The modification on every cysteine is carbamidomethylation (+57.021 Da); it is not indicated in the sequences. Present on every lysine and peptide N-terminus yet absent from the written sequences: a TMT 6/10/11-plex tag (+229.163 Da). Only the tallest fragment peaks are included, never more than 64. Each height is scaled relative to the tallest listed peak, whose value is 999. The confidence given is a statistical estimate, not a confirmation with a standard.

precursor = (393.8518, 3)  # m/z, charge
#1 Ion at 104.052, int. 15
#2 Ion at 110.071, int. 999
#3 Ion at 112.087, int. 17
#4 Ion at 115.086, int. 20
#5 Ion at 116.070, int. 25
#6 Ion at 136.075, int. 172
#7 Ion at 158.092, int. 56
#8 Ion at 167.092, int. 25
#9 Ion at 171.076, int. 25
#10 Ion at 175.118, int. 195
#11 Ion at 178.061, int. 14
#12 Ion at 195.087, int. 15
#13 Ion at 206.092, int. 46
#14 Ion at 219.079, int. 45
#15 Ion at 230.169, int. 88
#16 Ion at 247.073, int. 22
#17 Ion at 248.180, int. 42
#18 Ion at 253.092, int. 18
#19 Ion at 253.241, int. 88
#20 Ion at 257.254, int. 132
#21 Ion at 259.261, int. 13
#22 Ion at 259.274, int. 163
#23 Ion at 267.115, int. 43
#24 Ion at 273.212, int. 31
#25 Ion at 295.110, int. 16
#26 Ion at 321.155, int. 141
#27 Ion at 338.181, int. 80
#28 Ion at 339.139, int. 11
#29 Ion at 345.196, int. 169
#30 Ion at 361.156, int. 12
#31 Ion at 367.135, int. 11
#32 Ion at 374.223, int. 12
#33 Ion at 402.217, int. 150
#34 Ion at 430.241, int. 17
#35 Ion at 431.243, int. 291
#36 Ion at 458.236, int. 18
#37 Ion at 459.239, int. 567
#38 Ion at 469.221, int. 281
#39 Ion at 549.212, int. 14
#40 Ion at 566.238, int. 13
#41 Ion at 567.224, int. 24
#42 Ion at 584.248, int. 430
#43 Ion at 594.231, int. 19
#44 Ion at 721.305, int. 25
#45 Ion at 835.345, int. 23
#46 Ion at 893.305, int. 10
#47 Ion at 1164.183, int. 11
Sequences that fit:
- N(deam)GGHDMYR | 99%
Calculated monoisotopic mass: 1178.5341 Da
Protein match: Uncharacterized protein (MGAL_10B030133, A0A8B6GHG6)
Protein's organism: Mytilus galloprovincialis
Residues whose order the peaks leave open: none
Peaks accounted for:
m/z 104.052: immonium M
m/z 110.071: immonium H
m/z 112.087: immonium R-17
m/z 136.075: immonium Y
m/z 158.092: y1-17
m/z 167.092: internal GH-28
m/z 175.118: y1
m/z 195.087: internal GH
m/z 219.079: internal DM-28
m/z 230.169: whole tag
m/z 247.073: internal DM
m/z 253.092: internal HD
m/z 267.115: internal MY-28
m/z 295.110: internal MY
m/z 321.155: y2-17
m/z 338.181: y2
m/z 345.196: b1
m/z 361.156: y5^2+
m/z 367.135: internal GGHD
m/z 374.223: a2
m/z 402.217: b2
m/z 431.243: a3
m/z 459.239: b3
m/z 469.221: y3
m/z 566.238: y4-18
m/z 567.224: y4-17
m/z 584.248: y4
m/z 721.305: y5
m/z 835.345: y7

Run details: Organism(s): Mytilus galloprovincialis. Experimental condition: run type: fraction series; material: gills; mixed conditions: control, solvent control (acetone) and TDCPP 10 µg/L at 7 and 28 days; extract: high pH reversed-phase peptide fraction; fraction: fraction 1. Proteolysis was carried out with trypsin. MS used: LTQ Orbitrap Elite.